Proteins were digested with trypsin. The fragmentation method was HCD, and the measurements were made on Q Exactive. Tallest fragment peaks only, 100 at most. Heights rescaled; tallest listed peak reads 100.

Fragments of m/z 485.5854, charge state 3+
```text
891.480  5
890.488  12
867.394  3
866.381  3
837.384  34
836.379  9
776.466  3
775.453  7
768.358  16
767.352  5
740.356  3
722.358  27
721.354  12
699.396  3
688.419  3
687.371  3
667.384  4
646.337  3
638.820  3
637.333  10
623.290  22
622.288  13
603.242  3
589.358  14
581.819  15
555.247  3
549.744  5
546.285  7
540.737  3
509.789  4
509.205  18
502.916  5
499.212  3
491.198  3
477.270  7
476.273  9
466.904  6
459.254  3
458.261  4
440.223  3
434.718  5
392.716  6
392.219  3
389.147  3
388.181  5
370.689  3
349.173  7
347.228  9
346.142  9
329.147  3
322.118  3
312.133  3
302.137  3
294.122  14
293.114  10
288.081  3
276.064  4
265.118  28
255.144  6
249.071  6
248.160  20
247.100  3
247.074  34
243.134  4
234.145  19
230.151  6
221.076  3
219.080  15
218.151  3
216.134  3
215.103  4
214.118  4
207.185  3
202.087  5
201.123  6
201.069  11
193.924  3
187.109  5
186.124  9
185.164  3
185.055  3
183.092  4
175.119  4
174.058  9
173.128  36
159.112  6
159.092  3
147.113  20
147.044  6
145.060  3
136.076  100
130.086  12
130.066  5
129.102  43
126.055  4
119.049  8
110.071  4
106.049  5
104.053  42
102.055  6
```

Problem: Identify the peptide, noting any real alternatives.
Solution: YESGKDSVLEVTK
Reliability: confident, 99%
Lower-ranked matches: none in contention

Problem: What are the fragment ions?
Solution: 102.055 is Imm-E; 129.102 is y1-H2O; 130.086 is y1-NH3; 136.076 is Imm-Y; 147.113 is y1; 230.151 is y2-H2O; 248.160 is y2; 265.118 is a2; 293.114 is b2; 347.228 is y3; 388.181 is int. SGKD; 458.261 is y4-H2O; 459.254 is y4-NH3; 476.273 is y4; 509.789 is y9^2+; 581.819 is y11^2+; 589.358 is y5; 637.333 is y12-H2O^2+; 646.337 is y12^2+; 688.419 is y6; 775.453 is y7; 866.381 is b8; 890.488 is y8
Probably co-isolated: MDVLC[Carbamidomethyl]DSK (2+), giving 234.145 is y2; 247.074 is b2; 346.142 is b3; 349.173 is y3; 509.205 is y4; 622.288 is y5; 721.354 is y6; 836.379 is y7